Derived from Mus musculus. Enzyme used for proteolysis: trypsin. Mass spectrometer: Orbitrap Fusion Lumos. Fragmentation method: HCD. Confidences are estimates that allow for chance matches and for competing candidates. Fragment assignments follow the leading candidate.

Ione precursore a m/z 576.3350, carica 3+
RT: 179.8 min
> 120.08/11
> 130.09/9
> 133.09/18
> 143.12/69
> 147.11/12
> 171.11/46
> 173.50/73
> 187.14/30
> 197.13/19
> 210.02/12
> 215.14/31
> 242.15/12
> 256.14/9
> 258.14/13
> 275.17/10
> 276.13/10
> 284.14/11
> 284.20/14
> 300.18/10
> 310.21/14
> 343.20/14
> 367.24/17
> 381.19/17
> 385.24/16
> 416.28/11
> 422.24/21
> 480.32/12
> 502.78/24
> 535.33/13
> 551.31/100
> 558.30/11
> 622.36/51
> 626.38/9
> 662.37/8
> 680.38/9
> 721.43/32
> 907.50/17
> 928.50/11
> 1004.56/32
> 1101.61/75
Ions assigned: 147.11 (y1); 275.17 (y2); 422.24 (y3); 535.33 (y4); 622.36 (y5); 721.43 (y6); 907.50 (y7); 1004.56 (y8); 502.78 (y8^2); 1101.61 (y9); 551.31 (y9^2); 171.11 (b2); 284.20 (b3); 385.24 (b4); 626.38 (b6); 130.09 (y1-NH3); 258.14 (y2-NH3); 367.24 (b4-H2O); 480.32 (b5-H2O); 143.12 (a2); 187.14 (internal IT-CO); 197.13 (internal IT-H2O); 215.14 (internal IT); 242.15 (internal LQ); 256.14 (internal PW-CO); 276.13 (internal FQ); 284.14 (internal PW); 343.20 (internal TLQ); 381.19 (internal PPW); 680.38 (internal PPWVSI); 120.08 (F immonium)
ID: AVITLQPPWVSIFQK
Estimated confidence: high, 99%
Other candidates: none
Modified residues: none | Chemical formula: C84H131N19O20 | Matched intensity: 82% | Bonds covered: 12 of 14 | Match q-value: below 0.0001 | Organism: Mus musculus | Precursor neutral mass: 1725.983 Da | Residues whose order the peaks leave open: A1-V2, L5-Q6